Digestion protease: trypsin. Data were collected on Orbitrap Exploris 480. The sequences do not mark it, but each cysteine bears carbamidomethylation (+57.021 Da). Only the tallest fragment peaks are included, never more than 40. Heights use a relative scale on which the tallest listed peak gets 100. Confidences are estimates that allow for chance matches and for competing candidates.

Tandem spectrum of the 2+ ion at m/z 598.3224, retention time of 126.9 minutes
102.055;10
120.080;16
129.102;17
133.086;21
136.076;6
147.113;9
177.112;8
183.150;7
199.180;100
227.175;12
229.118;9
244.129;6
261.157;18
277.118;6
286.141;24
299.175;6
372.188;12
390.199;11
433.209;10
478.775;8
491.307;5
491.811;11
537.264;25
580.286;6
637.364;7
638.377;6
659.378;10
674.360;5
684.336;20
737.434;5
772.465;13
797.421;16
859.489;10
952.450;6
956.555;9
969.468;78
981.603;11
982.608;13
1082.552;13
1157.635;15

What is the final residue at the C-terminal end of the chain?
Lysine (K)

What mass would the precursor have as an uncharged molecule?
1194.630 Da, found by subtracting 1.00728 from the m/z and multiplying the difference by 2.

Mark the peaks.
m/z 147.113: y1
m/z 261.157: y2
m/z 390.199: y3
m/z 537.264: y4
m/z 684.336: y5
m/z 797.421: y6
m/z 969.468: y8
m/z 1082.552: y9
m/z 227.175: b2
m/z 659.378: b6
m/z 129.102: y1-H2O
m/z 244.129: y2-NH3
m/z 372.188: y3-H2O
m/z 952.450: y8-NH3
m/z 199.180: a2
m/z 229.118: int DL
m/z 277.118: int FE
m/z 286.141: int IGD
m/z 433.209: int GDLF
m/z 102.055: E immonium
m/z 120.080: F immonium

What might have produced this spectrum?
LIGDLFFENK
P(correct): 99%
Alternatives: nothing close